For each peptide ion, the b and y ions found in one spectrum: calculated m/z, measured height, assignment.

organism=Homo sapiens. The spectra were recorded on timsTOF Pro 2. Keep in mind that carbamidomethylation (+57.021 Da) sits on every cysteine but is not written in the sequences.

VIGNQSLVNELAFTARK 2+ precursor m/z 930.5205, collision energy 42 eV
270.18|38% = b3, 384.22|24% = b4,
475.30|100% = y4, 512.28|21% = b5,
599.31|37% = b6, 622.37|49% = y5,
693.40|29% = y6, 712.40|49% = b7,
806.49|54% = y7, 935.53|56% = y8,
1049.57|38% = y9, 1054.55|6% = b10,
1148.64|26% = y10, 1167.64|30% = b11,
1261.73|59% = y11, 1348.76|6% = y12,
1385.74|32% = b13, 1476.82|28% = y13

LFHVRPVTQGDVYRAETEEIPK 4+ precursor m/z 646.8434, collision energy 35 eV
244.17|49% = y2, 308.17|59% = y5++,
357.25|23% = y3, 398.22|52% = b3,
497.29|60% = b4, 539.81|59% = b9++,
615.33|38% = y5, 618.32|97% = y10++,
625.84|56% = b11++, 653.39|17% = b5,
667.85|100% = y11++, 675.37|94% = b12++,
716.38|37% = y6, 753.88|50% = y13++,
916.46|44% = y8, 950.56|96% = b8,
1050.04|11% = b18++, 1078.62|60% = b9,
1114.56|63% = b19++, 1171.10|35% = b20++,
1250.66|12% = b11, 1349.73|54% = b12

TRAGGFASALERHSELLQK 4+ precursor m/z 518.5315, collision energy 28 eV
275.17|33% = y2, 329.19|14% = b3,
331.17|24% = b7++, 359.21|28% = y6++,
386.21|17% = b4, 388.26|19% = y3,
443.24|88% = b5, 501.34|18% = y4,
505.79|31% = y8++, 570.31|19% = y9++,
590.30|95% = b6, 626.85|24% = y10++,
630.38|16% = y5, 661.34|100% = b7,
662.37|24% = y11++, 677.85|25% = b13++,
705.89|78% = y12++, 717.41|13% = y6,
721.37|25% = b14++, 741.41|21% = y13++,
748.37|19% = b8, 785.89|14% = b15++,
819.41|21% = b9, 842.43|31% = b16++,
843.45|21% = y15++, 898.97|29% = b17++,
985.53|7% = y18++, 1252.70|16% = y10

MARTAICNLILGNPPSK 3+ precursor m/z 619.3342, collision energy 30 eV
331.20|55% = y3, 359.19|31% = b3,
402.70|71% = b7++, 413.25|69% = y8++,
428.25|57% = y4, 459.72|75% = b8++,
516.26|64% = b9++, 531.27|41% = b5,
599.31|37% = y6, 629.34|86% = b11++,
644.35|56% = b6, 712.40|100% = y7,
763.40|43% = b14++, 804.39|45% = b7,
825.48|63% = y8, 855.44|36% = b16++,
918.43|22% = b8, 938.57|43% = y9,
1031.51|13% = b9, 1052.61|13% = y10

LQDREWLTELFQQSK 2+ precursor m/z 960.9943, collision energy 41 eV
362.20|43% = y3, 490.26|60% = y4,
637.33|47% = y5, 642.32|53% = b5,
980.50|79% = y8, 1042.53|100% = b8,
1171.57|81% = b9, 1284.66|48% = b10,
1431.73|44% = b11